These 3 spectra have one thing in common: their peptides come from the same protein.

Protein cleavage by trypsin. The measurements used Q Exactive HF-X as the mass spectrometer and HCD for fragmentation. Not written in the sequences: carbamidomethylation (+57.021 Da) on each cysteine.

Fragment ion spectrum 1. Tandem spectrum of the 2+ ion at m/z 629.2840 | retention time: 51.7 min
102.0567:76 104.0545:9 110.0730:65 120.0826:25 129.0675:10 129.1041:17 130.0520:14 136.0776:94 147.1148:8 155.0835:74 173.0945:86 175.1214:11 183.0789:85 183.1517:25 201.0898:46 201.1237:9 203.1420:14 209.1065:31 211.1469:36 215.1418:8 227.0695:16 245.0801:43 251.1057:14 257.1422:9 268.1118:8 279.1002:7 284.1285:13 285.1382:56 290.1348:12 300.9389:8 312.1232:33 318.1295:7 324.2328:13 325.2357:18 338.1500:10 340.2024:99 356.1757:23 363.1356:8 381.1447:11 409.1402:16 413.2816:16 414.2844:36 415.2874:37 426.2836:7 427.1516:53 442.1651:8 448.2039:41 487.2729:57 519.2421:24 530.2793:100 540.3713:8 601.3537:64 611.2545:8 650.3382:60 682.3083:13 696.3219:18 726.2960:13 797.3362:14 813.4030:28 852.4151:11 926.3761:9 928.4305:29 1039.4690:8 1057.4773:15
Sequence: EAEDYYFHAL
Match confidence: high, 99%
Annotation:
| m/z | ion |
|---|---|
| 102.0567 | a1 |
| 110.0730 | immonium H |
| 120.0826 | immonium F |
| 136.0776 | immonium Y |
| 173.0945 | a2 |
| 183.0789 | b2-H2O |
| 201.0898 | b2 |
| 203.1420 | y2 |
| 209.1065 | internal HA |
| 227.0695 | internal ED-H2O |
| 245.0801 | internal ED |
| 251.1057 | internal DY-CO |
| 257.1422 | internal FH-CO |
| 279.1002 | internal DY |
| 285.1382 | internal FH |
| 312.1232 | b3-H2O |
| 340.2024 | y3 |
| 356.1757 | internal FHA |
| 427.1516 | b4-H2O |
| 442.1651 | internal DYY |
| 448.2039 | internal YFH |
| 487.2729 | y4 |
| 519.2421 | internal YFHA |
| 650.3382 | y5 |
| 813.4030 | y6 |
| 928.4305 | y7 |
| 1039.4690 | y8-H2O |
| 1057.4773 | y8 |

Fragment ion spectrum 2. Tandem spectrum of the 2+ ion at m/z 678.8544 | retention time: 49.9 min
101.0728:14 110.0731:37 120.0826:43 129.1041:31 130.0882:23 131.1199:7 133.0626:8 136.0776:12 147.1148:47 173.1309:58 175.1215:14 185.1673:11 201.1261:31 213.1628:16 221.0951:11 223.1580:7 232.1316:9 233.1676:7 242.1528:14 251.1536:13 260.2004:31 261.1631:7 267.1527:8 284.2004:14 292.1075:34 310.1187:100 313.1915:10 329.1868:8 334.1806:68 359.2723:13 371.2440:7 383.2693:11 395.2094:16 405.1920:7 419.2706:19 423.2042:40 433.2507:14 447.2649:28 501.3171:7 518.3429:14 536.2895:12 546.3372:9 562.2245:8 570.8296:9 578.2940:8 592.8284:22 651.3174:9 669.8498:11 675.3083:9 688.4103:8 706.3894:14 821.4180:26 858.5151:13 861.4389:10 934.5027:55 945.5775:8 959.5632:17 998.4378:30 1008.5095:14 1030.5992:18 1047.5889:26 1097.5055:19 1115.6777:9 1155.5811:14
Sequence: GDHLLDSMEVIK
Match confidence: high, 99%
Annotation:
| m/z | ion |
|---|---|
| 110.0731 | immonium H |
| 129.1041 | y1-H2O |
| 130.0882 | y1-NH3 |
| 147.1148 | y1 |
| 185.1673 | internal VI-CO |
| 213.1628 | internal VI |
| 223.1580 | internal HL-CO |
| 251.1536 | internal HL |
| 260.2004 | y2 |
| 292.1075 | b3-H2O |
| 310.1187 | b3 |
| 359.2723 | y3 |
| 395.2094 | a4 |
| 405.1920 | b4-H2O |
| 423.2042 | b4 |
| 536.2895 | b5 |
| 592.8284 | y10²⁺ |
| 651.3174 | b6 |
| 669.8498 | precursor-H2O²⁺ |
| 706.3894 | y6 |
| 821.4180 | y7 |
| 934.5027 | y8 |
| 998.4378 | b9 |
| 1047.5889 | y9 |
| 1097.5055 | b10 |

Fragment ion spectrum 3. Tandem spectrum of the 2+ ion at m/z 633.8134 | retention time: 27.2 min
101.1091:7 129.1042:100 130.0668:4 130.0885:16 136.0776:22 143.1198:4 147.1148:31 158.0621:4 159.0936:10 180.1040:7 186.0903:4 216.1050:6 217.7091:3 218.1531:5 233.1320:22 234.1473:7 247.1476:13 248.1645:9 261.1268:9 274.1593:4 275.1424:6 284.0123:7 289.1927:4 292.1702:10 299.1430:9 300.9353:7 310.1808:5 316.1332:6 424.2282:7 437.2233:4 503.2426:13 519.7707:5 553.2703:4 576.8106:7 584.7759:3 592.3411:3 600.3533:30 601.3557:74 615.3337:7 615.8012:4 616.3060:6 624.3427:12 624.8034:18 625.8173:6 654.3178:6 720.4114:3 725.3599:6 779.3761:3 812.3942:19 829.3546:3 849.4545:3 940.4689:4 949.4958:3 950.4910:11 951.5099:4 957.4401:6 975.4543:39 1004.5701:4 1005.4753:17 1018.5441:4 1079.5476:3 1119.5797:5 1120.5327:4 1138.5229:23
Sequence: KYYSATENYK
Match confidence: high, 99%
Annotation:
| m/z | ion |
|---|---|
| 101.1091 | a1 |
| 129.1042 | y1-H2O |
| 130.0885 | y1-NH3 |
| 136.0776 | immonium Y |
| 147.1148 | y1 |
| 274.1593 | b2-H2O |
| 275.1424 | b2-NH3 |
| 292.1702 | b2 |
| 310.1808 | y2 |
| 424.2282 | y3 |
| 437.2233 | b3-H2O |
| 553.2703 | y4 |
| 624.8034 | precursor-H2O²⁺ |
| 654.3178 | y5 |
| 725.3599 | y6 |
| 812.3942 | y7 |
| 957.4401 | b8 |
| 975.4543 | y8 |
| 1138.5229 | y9 |

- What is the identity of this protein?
  Helix-turn-helix transcriptional regulator (RAK27_03760, A0AAW9JW89, Carnobacterium maltaromaticum).

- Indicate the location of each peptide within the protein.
  GDHLLDSMEVIK (189-200), KYYSATENYK (207-216), EAEDYYFHAL (257-266).

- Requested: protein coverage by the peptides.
  They cover 11% of the protein, 32 of its 296 residues.